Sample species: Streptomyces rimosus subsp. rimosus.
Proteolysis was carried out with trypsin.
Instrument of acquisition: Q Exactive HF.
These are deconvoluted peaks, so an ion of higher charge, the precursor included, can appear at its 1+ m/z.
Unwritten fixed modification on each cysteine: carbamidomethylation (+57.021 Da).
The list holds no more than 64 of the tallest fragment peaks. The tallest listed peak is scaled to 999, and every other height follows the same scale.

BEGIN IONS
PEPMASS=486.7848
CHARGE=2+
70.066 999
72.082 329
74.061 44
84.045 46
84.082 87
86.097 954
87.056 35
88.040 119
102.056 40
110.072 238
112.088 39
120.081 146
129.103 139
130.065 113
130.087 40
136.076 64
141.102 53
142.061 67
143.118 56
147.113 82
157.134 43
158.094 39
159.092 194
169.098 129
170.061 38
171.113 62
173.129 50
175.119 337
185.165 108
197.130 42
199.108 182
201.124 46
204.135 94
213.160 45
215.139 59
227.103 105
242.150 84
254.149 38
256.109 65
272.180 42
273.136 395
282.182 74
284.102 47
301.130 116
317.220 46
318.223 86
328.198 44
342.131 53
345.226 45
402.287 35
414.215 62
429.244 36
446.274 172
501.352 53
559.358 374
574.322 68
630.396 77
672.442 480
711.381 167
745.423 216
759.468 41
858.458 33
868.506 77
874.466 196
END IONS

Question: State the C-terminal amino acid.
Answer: R, arginine.

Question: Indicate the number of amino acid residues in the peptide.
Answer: It has 8 residues.

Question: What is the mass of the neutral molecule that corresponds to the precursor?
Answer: It comes to 971.555 Da, via (m/z − 1.00728) × 2.

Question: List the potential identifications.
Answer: {"NWLLTGLR": "99%"}

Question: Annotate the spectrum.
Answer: 86.097 [immonium L/I], 672.442 [y6], 273.136 [a2], 559.358 [y5], 175.119 [y1], 159.092 [immonium W], 446.274 [y4], 301.130 [b2], 414.215 [b3], 284.102 [b2-NH3], 345.226 [y3], 74.061 [immonium T], 328.198 [y3-NH3], 112.088 [immonium R-NH3], 158.094 [y1-NH3], 429.244 [y4-NH3], 87.056 [a1]

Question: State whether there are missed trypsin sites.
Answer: Zero missed sites.

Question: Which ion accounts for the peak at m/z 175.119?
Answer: The peak at m/z 175.119 is assigned to y1, which represents the last residue (R), charge 1+.